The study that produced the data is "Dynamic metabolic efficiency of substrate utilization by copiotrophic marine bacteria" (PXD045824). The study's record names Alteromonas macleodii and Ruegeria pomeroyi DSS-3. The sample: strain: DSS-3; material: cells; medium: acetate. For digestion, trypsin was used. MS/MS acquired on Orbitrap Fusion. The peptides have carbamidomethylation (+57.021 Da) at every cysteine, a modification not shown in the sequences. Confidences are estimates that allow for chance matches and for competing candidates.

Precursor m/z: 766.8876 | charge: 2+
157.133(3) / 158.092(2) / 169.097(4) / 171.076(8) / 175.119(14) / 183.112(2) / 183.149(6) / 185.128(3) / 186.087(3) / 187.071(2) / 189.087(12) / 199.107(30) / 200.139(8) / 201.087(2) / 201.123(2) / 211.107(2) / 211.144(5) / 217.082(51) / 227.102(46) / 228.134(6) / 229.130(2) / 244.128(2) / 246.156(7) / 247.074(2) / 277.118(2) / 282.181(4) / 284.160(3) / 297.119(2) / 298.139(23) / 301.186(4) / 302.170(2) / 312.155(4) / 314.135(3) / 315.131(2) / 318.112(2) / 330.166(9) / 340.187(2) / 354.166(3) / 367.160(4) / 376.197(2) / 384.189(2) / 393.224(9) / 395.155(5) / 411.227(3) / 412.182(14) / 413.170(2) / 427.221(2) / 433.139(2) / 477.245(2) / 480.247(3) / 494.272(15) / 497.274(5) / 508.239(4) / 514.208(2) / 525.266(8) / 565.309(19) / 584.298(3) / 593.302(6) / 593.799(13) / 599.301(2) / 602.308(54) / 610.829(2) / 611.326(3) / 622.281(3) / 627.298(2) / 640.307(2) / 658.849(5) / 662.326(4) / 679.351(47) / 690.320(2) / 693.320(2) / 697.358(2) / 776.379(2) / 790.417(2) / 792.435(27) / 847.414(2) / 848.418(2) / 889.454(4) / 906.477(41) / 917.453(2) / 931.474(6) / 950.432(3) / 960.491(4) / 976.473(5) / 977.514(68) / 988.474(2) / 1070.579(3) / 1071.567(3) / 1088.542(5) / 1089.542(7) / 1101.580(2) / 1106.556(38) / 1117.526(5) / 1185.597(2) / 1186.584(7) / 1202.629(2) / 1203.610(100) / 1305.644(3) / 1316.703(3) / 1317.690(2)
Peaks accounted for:
m/z 158.092: y1-NH3
m/z 175.119: y1
m/z 183.149: int LP-CO
m/z 186.087: int AN
m/z 189.087: a2
m/z 199.107: int PE-CO
m/z 200.139: int NL-CO
m/z 201.087: int EA
m/z 211.144: int LP
m/z 217.082: b2
m/z 227.102: int PE
m/z 228.134: int NL
m/z 229.130: y2-NH3
m/z 246.156: y2
m/z 297.119: int EAN-H2O
m/z 298.139: int PEA
m/z 302.170: a3
m/z 312.155: b3-H2O
m/z 315.131: int EAN
m/z 330.166: b3
m/z 340.187: int LPE
m/z 376.197: y3-NH3
m/z 393.224: y3
m/z 411.227: int LPEA
m/z 412.182: int PEAN
m/z 427.221: b4
m/z 477.245: y4-NH3
m/z 494.272: y4
m/z 525.266: int PEANL
m/z 565.309: y5
m/z 593.302: y11-H2O²⁺
m/z 593.799: y11-NH3²⁺
m/z 599.301: a6
m/z 602.308: y11²⁺
m/z 627.298: b6
m/z 658.849: y12²⁺
m/z 662.326: y6-NH3
m/z 679.351: y6
m/z 792.435: y7
m/z 889.454: y8-NH3
m/z 906.477: y8
m/z 960.491: y9-NH3
m/z 977.514: y9
m/z 1088.542: y10-H2O
m/z 1089.542: y10-H2O+i
m/z 1106.556: y10
m/z 1185.597: y11-H2O
m/z 1186.584: y11-NH3
m/z 1203.610: y11
m/z 1316.703: y12
Peptide: TDLPEANLNATFAR (confidence 0.99)
Modified residues: none
Formula: C66H105N19O23
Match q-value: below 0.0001
Organism: Ruegeria pomeroyi
Order not shown by the fragments: T1-D2